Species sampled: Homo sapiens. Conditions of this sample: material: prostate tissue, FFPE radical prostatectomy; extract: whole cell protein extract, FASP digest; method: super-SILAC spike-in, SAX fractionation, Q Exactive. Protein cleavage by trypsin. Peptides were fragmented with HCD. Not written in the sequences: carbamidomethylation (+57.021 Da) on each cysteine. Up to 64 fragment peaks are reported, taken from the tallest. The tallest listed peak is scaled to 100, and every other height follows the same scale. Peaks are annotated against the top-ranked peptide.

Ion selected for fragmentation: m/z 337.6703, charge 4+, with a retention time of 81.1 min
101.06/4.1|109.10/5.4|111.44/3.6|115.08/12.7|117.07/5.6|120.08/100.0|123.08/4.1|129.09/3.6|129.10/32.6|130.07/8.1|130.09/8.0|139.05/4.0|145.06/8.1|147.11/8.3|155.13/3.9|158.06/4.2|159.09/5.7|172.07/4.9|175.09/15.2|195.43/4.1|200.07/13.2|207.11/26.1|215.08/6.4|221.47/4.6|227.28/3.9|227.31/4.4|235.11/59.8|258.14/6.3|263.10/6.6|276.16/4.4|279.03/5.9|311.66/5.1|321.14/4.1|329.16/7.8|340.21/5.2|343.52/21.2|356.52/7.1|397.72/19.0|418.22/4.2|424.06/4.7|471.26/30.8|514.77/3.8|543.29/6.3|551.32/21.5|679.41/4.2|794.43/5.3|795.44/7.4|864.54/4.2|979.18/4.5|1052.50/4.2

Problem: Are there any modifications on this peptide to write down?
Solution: No, none.

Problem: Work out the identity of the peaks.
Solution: 147.11 is y1 +K, 276.16 is y2 +E, 551.32 is y4 +FK, 679.41 is y5 +K, 340.21 is y5(2+), 794.43 is y6 +D, 397.72 is y6(2+), 471.26 is y7(2+) +F, 514.77 is y8(2+) +S, 343.52 is y8(3+), 543.29 is y9(2+) +G, 263.10 is b2 +DF, 129.10 is y1-H2O, 130.09 is y1-NH3, 258.14 is y2-H2O, 130.07 is y2-NH3(2+), 235.11 is a2, 117.07 is GS-CO internal, 145.06 is GS internal, 120.08 is immonium F

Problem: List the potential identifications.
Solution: DFGSFDKFKEK
Estimated confidence: 99%

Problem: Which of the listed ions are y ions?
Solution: y1, y2, y4, y5, y6, y7, y8 and y9.

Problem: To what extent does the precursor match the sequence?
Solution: m/z (calc) = 337.6699; error = +1.1 ppm.